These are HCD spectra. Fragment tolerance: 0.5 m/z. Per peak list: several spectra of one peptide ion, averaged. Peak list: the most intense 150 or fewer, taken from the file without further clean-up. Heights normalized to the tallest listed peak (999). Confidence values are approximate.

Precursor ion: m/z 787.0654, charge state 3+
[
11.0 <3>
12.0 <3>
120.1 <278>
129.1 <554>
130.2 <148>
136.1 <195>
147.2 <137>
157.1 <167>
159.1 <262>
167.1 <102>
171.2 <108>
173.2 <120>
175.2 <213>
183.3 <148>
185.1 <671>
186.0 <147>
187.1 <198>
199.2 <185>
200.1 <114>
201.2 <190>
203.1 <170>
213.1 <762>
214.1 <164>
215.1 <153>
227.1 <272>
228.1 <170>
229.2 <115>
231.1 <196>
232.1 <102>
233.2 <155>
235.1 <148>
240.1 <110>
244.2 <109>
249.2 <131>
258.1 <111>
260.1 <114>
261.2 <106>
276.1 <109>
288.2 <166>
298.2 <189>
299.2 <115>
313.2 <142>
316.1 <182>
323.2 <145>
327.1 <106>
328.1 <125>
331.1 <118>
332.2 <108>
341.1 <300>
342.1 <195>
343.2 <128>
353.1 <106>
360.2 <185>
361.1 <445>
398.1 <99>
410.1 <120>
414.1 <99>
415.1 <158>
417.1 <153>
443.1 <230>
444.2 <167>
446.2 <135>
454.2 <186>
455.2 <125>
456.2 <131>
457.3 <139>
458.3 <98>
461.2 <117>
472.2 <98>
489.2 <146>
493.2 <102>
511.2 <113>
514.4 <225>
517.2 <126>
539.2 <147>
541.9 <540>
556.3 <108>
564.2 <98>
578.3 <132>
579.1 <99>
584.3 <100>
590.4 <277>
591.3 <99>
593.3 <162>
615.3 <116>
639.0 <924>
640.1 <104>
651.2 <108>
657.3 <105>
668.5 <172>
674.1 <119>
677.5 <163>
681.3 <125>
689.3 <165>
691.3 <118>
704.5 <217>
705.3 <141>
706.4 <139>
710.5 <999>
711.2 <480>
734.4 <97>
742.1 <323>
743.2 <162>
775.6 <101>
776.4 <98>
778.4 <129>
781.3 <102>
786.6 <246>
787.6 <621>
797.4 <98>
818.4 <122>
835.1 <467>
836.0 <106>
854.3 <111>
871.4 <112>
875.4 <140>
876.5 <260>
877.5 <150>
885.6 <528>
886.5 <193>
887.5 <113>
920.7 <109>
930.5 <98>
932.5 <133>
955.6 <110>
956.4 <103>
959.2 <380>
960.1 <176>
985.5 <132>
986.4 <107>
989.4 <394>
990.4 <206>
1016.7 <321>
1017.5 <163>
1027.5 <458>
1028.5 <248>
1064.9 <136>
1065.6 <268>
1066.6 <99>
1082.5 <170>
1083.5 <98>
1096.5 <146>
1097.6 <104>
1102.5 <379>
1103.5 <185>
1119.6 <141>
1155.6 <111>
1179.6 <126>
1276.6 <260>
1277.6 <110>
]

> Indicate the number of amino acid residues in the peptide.
21 amino acid residues.

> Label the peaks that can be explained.
  361.1 y4
  489.2 y5 +K
  689.3 y7 +AE
  930.5 y9 +LK
  1027.5 y10 +P
  514.4 y10(2+)
  1155.6 y11 +K
  578.3 y11(2+)
  677.5 y13(2+) +VV
  742.1 y14(2+) +E
  835.1 y15(2+) +W
  885.6 y16(2+) +T
  959.2 y17(2+) +F
  1016.7 y18(2+) +D
  710.5 y19(3+) +P
  231.1 b2 +DD
  328.1 b3 +P
  443.1 b4 +D
  691.3 b6 +FT
  871.4 b15(2+)
  781.3 precursor-H2O(3+)
  120.1 immonium F
  159.1 immonium W
  1028.5 y10 M+1

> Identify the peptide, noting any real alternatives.
DDPDFTWEVVKPLKAEKPSSA
Certainty: confident

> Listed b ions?
b2, b3, b4, b6 and b15.

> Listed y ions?
y4, y5, y7, y9, y10, y11, y13, y14, y15, y16, y17, y18 and y19.

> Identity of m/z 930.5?
m/z 930.5 is due to y9, that is, the last 9 residues (LKAEKPSSA), charge 1+.

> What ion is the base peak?
Assignment for m/z 710.5: y19(3+), i.e. the last 19 residues (PDFTWEVVKPLKAEKPSSA), charge 3+.